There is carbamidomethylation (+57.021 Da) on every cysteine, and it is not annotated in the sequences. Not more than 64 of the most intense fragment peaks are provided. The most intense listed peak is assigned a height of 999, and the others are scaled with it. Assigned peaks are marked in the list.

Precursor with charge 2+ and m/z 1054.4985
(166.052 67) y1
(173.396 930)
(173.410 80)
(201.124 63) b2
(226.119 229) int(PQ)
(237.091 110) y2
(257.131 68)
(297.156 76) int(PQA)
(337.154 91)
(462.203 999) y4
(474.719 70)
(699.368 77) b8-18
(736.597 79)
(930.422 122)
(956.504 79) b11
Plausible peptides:
1. SLITSGASPAAVTTMEEPQAM[Oxidation] | probable
Formula: C87H146N22O34S2 | Theoretical neutral mass: 2106.9813 Da | Precursor mass error: +0.5 ppm | Cleavages seen: 5 of 20 | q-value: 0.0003 | From protein: Putative ABC transporter-binding protein (FEAC_27220, A0A0D8FQH5) | Residues: 255-275 | Peptide ends: one end was not made by the enzyme | Order not fixed by the main ion series: S1-L2, I3-A11, V12-E17, P18-Q19

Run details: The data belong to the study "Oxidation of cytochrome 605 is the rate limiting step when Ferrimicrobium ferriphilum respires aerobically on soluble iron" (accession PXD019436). Taxonomy: Ferrimicrobium acidiphilum DSM 19497. The protein sample was treated with trypsin for digestion. Mass spectrometer: Orbitrap Fusion. Fragmentation method: HCD.